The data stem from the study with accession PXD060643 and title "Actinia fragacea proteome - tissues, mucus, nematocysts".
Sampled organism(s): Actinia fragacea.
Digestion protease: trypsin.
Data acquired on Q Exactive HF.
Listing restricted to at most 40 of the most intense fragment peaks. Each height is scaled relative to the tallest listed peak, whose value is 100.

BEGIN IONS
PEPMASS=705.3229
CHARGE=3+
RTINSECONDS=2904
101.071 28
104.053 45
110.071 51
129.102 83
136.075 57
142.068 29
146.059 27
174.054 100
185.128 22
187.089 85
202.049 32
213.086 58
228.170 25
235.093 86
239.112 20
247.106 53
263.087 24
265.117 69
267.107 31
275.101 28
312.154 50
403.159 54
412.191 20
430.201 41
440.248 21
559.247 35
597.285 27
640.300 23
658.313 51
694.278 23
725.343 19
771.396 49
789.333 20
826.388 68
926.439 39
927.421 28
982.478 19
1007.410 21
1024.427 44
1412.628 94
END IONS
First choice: MMPDVKPDMSGVTQFDSTK
Confidence: highly likely, 90%
Modifications: none
Share of listed intensity explained: 35%
Backbone bonds with an ion: 6 of 18
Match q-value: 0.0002
Protein: Microtubule-associated protein futsch-like (LOC116298974, A0A6P8ICI1)
Peptide ends: one end was not made by the enzyme
Residues whose order the peaks leave open: P3-K6, P7-S10, G11-V12, F15-K19
Interpreted peaks:
  101.071 imm Q
  104.053 imm M
  129.102 y1-H2O+
  235.093 a2+
  263.087 b2+
  312.154 internal PDV
  440.248 internal PDVK
  597.285 y5+
  725.343 y6+
  826.388 y7+
  926.439 y17++
  982.478 y9+
  1412.628 y13+